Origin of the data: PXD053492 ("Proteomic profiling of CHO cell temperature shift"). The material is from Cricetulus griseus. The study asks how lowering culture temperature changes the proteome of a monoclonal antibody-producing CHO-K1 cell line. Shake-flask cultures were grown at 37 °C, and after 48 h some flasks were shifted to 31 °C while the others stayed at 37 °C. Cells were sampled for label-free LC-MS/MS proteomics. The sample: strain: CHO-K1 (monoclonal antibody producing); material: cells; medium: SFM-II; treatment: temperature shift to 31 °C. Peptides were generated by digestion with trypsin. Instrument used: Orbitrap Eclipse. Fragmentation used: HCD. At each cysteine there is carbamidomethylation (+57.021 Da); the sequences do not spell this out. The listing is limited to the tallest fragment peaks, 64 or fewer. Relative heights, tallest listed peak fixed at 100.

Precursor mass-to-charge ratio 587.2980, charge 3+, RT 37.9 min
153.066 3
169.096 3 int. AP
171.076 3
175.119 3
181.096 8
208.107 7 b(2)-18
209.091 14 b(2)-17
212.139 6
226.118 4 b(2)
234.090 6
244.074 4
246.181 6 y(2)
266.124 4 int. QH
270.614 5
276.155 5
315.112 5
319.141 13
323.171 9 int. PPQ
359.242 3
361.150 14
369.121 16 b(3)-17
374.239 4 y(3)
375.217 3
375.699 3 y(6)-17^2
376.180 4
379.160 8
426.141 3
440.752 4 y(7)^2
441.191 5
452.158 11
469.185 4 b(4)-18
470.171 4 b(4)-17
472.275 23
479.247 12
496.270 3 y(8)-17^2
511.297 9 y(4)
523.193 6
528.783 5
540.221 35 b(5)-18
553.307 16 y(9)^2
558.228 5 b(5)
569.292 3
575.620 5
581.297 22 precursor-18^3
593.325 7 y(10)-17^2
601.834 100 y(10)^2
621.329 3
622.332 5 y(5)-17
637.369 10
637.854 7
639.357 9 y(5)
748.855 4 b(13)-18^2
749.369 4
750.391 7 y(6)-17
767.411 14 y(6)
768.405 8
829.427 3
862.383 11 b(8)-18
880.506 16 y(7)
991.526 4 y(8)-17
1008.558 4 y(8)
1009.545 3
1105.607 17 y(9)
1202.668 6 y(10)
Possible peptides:
1. QPCTAPPQLQQHQVK (prob. 0.99)
Formula: C75H122N24O23S
Precursor error: -6.5 ppm
Explained intensity: 65%
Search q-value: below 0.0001
Precursor neutral mass: 1758.872 Da
Residues whose order the peaks leave open: Q1-P2, C3-A5, V14-K15